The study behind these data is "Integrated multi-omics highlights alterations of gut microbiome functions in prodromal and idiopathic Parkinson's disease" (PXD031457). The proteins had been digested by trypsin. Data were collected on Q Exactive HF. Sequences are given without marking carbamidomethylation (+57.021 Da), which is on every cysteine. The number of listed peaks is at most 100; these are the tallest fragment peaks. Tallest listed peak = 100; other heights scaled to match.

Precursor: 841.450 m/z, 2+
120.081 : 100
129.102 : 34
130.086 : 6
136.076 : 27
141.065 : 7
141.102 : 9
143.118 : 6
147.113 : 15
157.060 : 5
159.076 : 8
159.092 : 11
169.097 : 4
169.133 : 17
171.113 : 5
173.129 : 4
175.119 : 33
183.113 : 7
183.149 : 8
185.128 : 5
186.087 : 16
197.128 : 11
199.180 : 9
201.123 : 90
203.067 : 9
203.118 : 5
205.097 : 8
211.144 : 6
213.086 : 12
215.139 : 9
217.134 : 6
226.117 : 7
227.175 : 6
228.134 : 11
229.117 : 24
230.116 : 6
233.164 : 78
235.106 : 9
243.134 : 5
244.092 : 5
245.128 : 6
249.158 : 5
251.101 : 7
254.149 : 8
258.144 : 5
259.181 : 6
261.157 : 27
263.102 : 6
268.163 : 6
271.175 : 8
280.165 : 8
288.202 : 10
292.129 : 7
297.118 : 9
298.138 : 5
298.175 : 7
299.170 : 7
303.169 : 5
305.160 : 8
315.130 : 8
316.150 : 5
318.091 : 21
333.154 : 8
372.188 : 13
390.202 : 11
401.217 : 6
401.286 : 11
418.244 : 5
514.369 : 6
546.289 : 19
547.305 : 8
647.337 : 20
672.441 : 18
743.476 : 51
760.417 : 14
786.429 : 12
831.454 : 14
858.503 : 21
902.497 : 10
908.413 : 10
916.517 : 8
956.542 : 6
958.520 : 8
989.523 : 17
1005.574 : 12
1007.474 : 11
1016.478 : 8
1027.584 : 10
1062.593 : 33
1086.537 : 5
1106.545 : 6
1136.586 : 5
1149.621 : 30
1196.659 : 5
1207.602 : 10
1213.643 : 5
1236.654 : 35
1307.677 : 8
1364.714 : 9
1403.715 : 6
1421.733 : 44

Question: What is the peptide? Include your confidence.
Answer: FIGGASSGFDAGTIILR [very high, 99%]

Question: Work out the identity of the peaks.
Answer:
imm. F	120.081
y(1)	175.119
internal GGA	186.087
internal IGG	228.134
a(2)	233.164
internal DAG	244.092
b(2)	261.157
y(2)-17	271.175
y(2)	288.202
internal SGF	292.129
internal IGGA	299.170
y(3)	401.286
y(4)	514.369
y(6)	672.441
y(7)	743.476
y(8)	858.503
y(9)	1005.574
y(10)	1062.593
y(11)	1149.621
y(12)	1236.654
y(14)	1364.714
y(15)-18	1403.715
y(15)	1421.733

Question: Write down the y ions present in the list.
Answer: y1, y2, y3, y4, y6, y7, y8, y9, y10, y11, y12, y14 and y15.

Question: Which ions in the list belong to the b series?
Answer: b2.